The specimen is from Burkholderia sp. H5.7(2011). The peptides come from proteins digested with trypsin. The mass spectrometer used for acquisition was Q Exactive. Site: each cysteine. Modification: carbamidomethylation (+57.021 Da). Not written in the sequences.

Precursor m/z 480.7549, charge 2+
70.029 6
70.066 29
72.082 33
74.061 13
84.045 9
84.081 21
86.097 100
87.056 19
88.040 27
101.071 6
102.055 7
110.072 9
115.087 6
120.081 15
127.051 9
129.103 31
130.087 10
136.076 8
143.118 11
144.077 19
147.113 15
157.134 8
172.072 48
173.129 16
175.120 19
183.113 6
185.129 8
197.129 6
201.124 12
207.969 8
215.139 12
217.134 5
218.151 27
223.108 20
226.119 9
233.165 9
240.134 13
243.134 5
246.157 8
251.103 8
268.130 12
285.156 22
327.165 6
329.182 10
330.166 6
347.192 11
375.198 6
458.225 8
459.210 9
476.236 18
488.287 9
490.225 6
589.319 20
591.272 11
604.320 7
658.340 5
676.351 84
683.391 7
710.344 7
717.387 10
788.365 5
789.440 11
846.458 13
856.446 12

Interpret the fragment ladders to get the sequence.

Precursor m/z 480.7549, charge 2+, neutral mass 959.495 Da.

y ions, from the C-terminus, starting at water plus a proton (19.018):
y1 147.113: +128.095 = K
y2 218.151: +71.038 = A
y3 347.192: +129.041 = E
y4 476.236: +129.044 = E
y5 589.319: +113.083 = L/I
y6 676.351: +87.032 = S
y7 789.440: +113.089 = L/I
y8 846.458: +57.018 = G
Beyond the last y ion, up to the whole peptide (MH+): 114.04 = N

b-ion series, N-terminus onward, starting at 1.007 (a proton):
b2 172.072: +171.065 = perhaps G + N (order unknown)
b3 285.156: +113.084 = L/I

The match is NGLSLEEAK (calculated mass 959.492 Da). These steps cannot tell L from I.

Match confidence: 99%
Annotation: 84.045 -> imm. E-H2O, 84.081 -> imm. K-NH3, 86.097 -> imm. L/I, 87.056 -> a1, 102.055 -> imm. E, 129.103 -> y1-H2O, 130.087 -> y1-NH3, 144.077 -> a2, 147.113 -> y1, 172.072 -> b2, 201.124 -> y2-NH3, 215.139 -> internal-LE-CO, 218.151 -> y2, 243.134 -> internal-LE, 268.130 -> b3-NH3, 285.156 -> b3, 329.182 -> y3-H2O, 330.166 -> y3-NH3, 347.192 -> y3, 458.225 -> y4-H2O, 459.210 -> y4-NH3, 476.236 -> y4, 589.319 -> y5, 658.340 -> y6-H2O, 676.351 -> y6, 789.440 -> y7, 846.458 -> y8